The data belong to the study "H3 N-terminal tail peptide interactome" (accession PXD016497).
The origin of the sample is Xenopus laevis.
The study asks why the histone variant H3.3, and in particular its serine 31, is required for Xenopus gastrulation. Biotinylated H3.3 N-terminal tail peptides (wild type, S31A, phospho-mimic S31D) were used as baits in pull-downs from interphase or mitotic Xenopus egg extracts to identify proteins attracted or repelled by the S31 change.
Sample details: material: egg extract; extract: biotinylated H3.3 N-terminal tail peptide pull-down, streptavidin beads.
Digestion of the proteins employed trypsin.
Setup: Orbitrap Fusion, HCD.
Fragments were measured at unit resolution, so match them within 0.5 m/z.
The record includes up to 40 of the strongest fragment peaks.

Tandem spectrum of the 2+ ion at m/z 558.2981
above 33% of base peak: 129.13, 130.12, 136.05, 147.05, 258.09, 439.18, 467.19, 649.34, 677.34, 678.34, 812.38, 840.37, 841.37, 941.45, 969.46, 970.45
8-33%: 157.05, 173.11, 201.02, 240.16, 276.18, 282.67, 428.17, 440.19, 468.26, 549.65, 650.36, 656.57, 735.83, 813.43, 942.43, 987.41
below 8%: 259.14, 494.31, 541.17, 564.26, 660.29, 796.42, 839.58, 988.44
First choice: RYFPIYEK
How sure: 0.99
Next best: nothing close
Elemental formula: C55H78N12O13; Precursor error: +0.5 ppm; Bonds covered: 6 of 7; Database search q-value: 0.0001
Peak assignments: 129.13 a1; 136.05 imm(Y); 147.05 y1; 258.09 y2-H2O; 276.18 y2; 282.67 b4++; 439.18 y3 or a3; 467.19 b3; 468.26 b3 isotope; 564.26 b4; 649.34 y5; 650.36 y5 isotope; 660.29 b5-NH3; 677.34 b5; 678.34 b5 isotope; 796.42 y6; 840.37 b6; 841.37 b6 isotope; 969.46 b7